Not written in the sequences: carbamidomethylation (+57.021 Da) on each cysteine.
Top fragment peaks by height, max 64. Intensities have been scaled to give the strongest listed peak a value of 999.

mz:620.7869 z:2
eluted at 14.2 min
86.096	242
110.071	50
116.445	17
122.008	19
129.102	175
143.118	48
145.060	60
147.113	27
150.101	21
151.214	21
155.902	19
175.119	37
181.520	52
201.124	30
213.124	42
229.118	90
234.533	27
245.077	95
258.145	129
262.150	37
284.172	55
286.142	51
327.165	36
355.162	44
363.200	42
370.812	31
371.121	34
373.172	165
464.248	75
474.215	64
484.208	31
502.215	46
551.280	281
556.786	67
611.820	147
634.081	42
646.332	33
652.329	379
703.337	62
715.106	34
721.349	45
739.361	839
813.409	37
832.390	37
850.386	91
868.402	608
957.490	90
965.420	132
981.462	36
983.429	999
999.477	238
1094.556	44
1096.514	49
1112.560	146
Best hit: SGLDESTSTTSR (high)
Mods: none
Molecular formula: C47H81N15O24
Bonds covered: 10 of 11
From protein: Transmembrane protein (TGME49_237015, S8ET88)
Position in protein: 82-93
Organism: Toxoplasma gondii
Precursor neutral mass: 1239.559 Da
Fragment assignments:
ion	m/z
y1	175.119
y2	262.150
y3	363.200
y4	464.248
y5	551.280
y6	652.329
y7	739.361
y8	868.402
y9	983.429
y10	1096.514
b2	145.060
b3	258.145
b4	373.172
b5	502.215
y7-H2O	721.349
y8-H2O	850.386
y9-H2O	965.420
b4-H2O	355.162
b5-H2O	484.208
int LD-CO	201.124
int LD	229.118
int DE	245.077
int GLD	286.142
L/I immonium	86.096
Likely co-fragmented peptide: KLGEELGTEHK, 2+, precursor 620.83. Ions: y1 147.113, y2 284.172, y7 813.409, b9 957.490, y9 999.477, b10 1094.556, y10 1112.560

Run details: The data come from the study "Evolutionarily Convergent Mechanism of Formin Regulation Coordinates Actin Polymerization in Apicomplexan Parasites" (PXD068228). The specimen is from Toxoplasma gondii ME49. Sample conditions: strain: ME49; extract: in-gel tryptic digest. Peptides were produced with trypsin as the protease. What were the spectra measured on? Orbitrap Eclipse.